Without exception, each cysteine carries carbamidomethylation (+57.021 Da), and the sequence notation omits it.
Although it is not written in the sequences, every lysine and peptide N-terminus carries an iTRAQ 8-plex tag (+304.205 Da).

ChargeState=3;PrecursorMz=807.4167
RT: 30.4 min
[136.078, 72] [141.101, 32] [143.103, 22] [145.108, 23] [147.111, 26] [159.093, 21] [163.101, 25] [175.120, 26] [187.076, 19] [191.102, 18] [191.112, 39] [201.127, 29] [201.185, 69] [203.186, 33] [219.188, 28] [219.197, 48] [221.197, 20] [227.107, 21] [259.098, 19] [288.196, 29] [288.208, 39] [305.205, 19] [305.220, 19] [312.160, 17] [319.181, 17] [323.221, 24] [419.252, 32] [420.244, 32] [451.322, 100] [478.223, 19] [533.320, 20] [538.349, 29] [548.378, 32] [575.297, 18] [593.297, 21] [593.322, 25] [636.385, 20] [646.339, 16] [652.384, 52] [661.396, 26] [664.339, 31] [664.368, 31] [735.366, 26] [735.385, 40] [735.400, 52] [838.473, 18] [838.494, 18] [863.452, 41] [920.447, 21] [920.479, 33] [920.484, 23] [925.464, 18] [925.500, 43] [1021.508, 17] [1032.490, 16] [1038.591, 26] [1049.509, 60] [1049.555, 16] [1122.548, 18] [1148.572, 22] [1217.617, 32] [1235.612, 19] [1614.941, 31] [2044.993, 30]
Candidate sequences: {"GSGSAAQGEVSFLSWNSK": 0.99}
Modified residues: only the fixed ones
Theoretical neutral mass: 2419.2593 Da
Mass error: -12.8 ppm
Bonds covered: 14 of 17
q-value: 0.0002
Order not shown by the fragments: G1-S4
Annotation: 159.093 = imm. W | 451.322 = y1 | 538.349 = y2 | 593.322 = b4 | 646.339 = b5-18 | 652.384 = y3 | 664.368 = b5 | 735.400 = b6 | 838.473 = y4 | 863.452 = b7 | 920.479 = b8 | 925.500 = y5 | 1021.508 = y17-17^2+ | 1032.490 = b9-17 | 1038.591 = y6 | 1049.509 = b9 | 1148.572 = b10 | 1217.617 = b11-18 | 1235.612 = b11

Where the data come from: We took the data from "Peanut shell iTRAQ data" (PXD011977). The sample originates from Arachis hypogaea. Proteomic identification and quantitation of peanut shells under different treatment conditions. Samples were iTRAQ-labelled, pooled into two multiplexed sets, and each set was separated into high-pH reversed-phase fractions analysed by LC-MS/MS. Conditions of this sample: run type: fraction series; material: shell; extract: high-pH reversed-phase peptide fraction; itraq channels: mixed treatment conditions. Peptides were generated by digestion with trypsin. Source instrument: TripleTOF 5600.